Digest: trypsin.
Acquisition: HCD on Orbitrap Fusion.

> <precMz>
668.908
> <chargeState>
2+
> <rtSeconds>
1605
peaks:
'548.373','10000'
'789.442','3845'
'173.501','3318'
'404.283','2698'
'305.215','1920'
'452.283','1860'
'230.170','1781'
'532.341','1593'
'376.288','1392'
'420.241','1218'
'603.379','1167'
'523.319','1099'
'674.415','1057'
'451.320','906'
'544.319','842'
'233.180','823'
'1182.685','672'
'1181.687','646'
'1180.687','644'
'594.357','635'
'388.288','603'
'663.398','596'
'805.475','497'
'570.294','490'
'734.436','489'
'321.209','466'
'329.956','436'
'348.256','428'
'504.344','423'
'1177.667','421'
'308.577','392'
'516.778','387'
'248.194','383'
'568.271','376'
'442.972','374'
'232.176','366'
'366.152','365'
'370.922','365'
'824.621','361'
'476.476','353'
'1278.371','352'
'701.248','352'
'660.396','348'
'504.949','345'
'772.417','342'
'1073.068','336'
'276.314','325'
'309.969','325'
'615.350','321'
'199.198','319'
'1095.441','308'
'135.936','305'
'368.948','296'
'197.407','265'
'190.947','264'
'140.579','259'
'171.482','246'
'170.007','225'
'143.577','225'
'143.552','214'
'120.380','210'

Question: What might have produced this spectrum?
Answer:
- [TMTpro]-VQAADPK[TMTpro]: 0.99

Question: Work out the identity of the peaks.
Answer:
y1 451.320
y2 548.373
y3 663.398
y4 734.436
y5 805.475
b1 404.283
b2 532.341
b3 603.379
b4 674.415
b5 789.442
b5-NH3 772.417
a1 376.288
a2 504.344
precursor-NH3^2 660.396
intact tag 305.215

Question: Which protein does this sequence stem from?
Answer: Glutamyl-tRNA(Gln) amidotransferase subunit C, mitochondrial (Gatc, D3ZY68), residues 30 to 36; it is shared, with other genes numbering 1.

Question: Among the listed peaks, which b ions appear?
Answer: b1, b2, b3, b4 and b5.

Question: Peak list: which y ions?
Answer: y1, y2, y3, y4 and y5.